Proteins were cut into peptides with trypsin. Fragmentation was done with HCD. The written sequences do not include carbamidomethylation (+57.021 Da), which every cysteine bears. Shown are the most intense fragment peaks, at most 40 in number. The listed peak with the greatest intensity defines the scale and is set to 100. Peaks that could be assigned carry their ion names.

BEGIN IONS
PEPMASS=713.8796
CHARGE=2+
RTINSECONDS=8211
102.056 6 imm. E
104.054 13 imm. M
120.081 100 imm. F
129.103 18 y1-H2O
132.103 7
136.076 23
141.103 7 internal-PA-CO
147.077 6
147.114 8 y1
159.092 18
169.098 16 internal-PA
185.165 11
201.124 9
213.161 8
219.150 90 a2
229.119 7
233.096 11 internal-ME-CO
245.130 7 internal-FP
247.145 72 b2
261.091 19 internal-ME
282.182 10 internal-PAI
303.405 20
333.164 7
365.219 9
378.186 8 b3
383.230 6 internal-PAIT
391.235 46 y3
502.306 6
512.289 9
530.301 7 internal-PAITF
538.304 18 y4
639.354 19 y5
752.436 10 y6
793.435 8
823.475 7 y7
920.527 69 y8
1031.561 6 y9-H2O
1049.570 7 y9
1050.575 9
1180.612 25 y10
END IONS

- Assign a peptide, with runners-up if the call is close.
  FVMEPAITFPFK
ID confidence: 0.99
Not ruled out: -

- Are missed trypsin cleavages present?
  No missed cleavages.

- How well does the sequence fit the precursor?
  m/z (calc) = 713.8756; error = +5.6 ppm.